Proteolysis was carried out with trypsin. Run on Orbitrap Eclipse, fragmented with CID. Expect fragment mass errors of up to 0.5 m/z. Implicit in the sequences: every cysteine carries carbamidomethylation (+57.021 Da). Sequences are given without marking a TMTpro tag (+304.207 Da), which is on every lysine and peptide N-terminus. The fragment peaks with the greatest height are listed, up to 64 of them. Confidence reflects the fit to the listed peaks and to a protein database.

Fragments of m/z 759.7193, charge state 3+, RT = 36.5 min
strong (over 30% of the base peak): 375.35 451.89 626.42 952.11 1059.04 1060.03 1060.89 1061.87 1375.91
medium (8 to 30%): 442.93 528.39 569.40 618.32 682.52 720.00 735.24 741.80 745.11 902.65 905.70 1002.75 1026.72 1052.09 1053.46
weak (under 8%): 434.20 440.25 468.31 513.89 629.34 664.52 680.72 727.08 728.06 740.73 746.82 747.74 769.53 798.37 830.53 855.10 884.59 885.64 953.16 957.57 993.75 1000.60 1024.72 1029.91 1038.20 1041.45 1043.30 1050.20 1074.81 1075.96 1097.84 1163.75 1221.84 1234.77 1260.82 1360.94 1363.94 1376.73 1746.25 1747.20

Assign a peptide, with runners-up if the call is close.
YTISQEAYDQRQDTVR
Est. probability: 99%
Could also be: none close

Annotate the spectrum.
m/z 375.35: y3
m/z 618.32: y5
m/z 902.65: y7
m/z 451.89: y7²⁺
m/z 626.42: y10²⁺
m/z 798.37: y13²⁺
m/z 855.10: y14²⁺
m/z 905.70: y15²⁺
m/z 468.31: b1
m/z 569.40: b2
m/z 682.52: b3
m/z 769.53: b4
m/z 1026.72: b6
m/z 1097.84: b7
m/z 1260.82: b8
m/z 1375.91: b9
m/z 830.53: b11²⁺
m/z 952.11: b13²⁺
m/z 1002.75: b14²⁺
m/z 1052.09: b15²⁺
m/z 884.59: y7-H2O
m/z 1000.60: y8-NH3
m/z 1234.77: y10-NH3
m/z 664.52: b3-H2O
m/z 993.75: b14-H2O²⁺
m/z 1043.30: b15-H2O²⁺
m/z 1376.73: b9 M+1

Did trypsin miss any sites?
Missed cleavages: 1; C-terminal to R11.

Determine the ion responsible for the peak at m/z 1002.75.
At m/z 1002.75 the ion is b14²⁺, which denotes the first 14 residues (YTISQEAYDQRQDT), charge 2+.

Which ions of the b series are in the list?
b1, b2, b3, b4, b6, b7, b8, b9, b11, b13, b14 and b15.

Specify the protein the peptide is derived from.
Tubulin-folding cofactor B (TBCB, Q99426), residues 107 to 122.